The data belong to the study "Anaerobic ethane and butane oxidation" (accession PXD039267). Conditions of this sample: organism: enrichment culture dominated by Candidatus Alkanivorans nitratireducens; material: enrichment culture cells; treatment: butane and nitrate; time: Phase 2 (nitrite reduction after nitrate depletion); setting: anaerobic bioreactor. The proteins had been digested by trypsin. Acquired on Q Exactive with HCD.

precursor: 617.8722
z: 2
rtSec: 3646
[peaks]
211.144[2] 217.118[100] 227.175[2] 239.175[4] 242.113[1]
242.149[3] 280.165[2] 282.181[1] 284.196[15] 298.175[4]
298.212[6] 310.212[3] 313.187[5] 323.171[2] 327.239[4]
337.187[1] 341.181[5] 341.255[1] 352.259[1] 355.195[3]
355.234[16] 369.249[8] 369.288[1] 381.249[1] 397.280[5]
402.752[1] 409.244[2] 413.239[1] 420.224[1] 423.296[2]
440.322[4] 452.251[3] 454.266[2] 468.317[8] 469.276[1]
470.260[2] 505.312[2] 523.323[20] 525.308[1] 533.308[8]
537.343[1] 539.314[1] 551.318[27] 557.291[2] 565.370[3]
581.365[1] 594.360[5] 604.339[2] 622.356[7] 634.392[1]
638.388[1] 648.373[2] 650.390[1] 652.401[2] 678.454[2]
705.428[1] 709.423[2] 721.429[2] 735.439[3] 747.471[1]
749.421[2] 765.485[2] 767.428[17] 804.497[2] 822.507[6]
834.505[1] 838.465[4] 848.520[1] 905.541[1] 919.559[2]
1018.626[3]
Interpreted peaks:
y2	217.118
internal PLSGPV	551.318
y8	767.428
b3	284.196
internal AILA	369.249
b5	468.317
internal AIL	298.212
b9	822.507
internal SGPV	341.181
b4	397.280
y9	838.465
a5	440.322
y3-H2O	298.175
b11	1018.626
b6	565.370
y5-H2O	452.251
internal PLSG	355.195
y8-H2O	749.421
y5	470.260
y6	557.291
b8	765.485
b7	678.454
internal PL	211.144
internal IL	227.175
b9-H2O	804.497
b10	919.559
a4	369.288
y4	413.239
internal SGP	242.113
internal LAP	282.181
b8-H2O	747.471
Suggested sequence: VAILAPLSGPVPT (prob. 99%)
Chemical formula: C58H99N13O16 | Precursor error: -2.8 ppm | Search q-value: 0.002 | Observed mass: 1233.730 Da | Residues whose order the peaks leave open: V1-I3, P12-T13